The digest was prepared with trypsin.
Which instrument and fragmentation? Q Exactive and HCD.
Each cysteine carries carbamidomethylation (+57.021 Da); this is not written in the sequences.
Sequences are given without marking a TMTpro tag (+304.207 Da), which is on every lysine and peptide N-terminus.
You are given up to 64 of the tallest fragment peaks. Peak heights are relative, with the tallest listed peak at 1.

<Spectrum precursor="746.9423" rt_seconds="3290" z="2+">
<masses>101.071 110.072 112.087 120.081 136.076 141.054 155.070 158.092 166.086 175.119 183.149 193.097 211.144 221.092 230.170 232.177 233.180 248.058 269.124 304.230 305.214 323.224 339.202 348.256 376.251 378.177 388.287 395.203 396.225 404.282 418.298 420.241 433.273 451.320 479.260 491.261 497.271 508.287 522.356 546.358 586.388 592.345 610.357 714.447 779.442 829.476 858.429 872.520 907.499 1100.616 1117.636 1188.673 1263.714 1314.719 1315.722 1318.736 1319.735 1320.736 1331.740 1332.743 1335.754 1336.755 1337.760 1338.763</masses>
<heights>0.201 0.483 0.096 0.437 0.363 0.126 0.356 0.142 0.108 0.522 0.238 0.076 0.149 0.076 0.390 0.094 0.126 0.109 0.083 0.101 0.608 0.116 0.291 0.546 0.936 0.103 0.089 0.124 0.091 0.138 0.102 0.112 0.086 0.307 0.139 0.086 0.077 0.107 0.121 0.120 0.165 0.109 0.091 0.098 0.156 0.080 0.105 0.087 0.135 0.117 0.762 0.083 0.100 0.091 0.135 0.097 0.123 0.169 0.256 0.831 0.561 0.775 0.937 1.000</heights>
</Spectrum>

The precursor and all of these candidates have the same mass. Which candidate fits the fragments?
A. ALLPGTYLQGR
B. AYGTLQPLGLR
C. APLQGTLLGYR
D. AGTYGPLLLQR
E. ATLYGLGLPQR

C.

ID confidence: high, 99%
What each peak is: y1+ +R at 175.119, y3+ +GY at 395.203, y4+ +L at 508.287, y7+ +GTL at 779.442, y8+ +Q at 907.499, y10+ +PL at 1117.636, b1+ +A at 376.251, b3+ +PL at 586.388, b4+ +Q at 714.447, b6+ +GT at 872.520, y1-NH3+ at 158.092, y3-NH3+ at 378.177, y4-NH3+ at 491.261, y10-NH3+ at 1100.616, a1+ at 348.256, int PLQ at 339.202, int PLQG at 396.225, int PLQGT at 497.271, int PLQGTL at 610.357, Imm-Q at 101.071, Imm-R-NH3 at 112.087, Imm-Y at 136.076, whole tag at 305.214